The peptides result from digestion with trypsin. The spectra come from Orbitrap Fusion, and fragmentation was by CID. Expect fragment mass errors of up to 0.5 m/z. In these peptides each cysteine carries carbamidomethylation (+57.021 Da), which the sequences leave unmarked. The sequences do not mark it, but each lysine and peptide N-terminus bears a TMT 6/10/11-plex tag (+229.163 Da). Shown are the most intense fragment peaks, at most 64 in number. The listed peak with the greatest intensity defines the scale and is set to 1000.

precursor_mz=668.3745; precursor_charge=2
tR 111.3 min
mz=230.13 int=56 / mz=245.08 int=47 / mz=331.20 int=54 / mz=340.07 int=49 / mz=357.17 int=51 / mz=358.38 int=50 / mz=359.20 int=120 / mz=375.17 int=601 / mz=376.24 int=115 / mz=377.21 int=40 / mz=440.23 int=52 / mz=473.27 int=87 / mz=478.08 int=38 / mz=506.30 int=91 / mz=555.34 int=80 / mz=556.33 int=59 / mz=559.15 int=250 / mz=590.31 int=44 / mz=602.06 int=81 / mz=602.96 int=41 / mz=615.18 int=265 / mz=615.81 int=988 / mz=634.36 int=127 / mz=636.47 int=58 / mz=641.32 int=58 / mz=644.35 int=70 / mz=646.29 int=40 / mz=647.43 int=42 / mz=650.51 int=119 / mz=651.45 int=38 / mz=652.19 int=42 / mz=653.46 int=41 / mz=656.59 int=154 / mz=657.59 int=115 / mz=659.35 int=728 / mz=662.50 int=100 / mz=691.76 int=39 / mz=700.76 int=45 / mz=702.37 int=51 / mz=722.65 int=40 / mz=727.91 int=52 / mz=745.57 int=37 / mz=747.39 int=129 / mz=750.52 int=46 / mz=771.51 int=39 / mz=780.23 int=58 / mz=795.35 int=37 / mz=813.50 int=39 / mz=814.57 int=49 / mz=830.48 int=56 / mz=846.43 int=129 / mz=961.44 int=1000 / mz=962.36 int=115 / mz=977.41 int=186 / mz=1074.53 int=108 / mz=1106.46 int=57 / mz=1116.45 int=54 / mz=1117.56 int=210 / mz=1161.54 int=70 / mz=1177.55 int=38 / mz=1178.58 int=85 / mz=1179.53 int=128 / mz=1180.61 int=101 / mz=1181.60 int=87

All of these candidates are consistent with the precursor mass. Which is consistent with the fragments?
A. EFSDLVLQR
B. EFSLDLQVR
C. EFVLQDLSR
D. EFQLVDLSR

Which one? D, EFQLVDLSR.

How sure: high
Labelled peaks:
ion	m/z
y3	375.17
y6	702.37
y7	830.48
y8	977.41
b1	359.20
b2	506.30
b3	634.36
b4	747.39
b5	846.43
b6	961.44
b7	1074.53
b8	1161.54
y2-NH3	245.08
y3-H2O	357.17
y4-NH3	473.27
a1	331.20
precursor-H2O 2+	659.35
y3 iso1	376.24
b6 iso1	962.36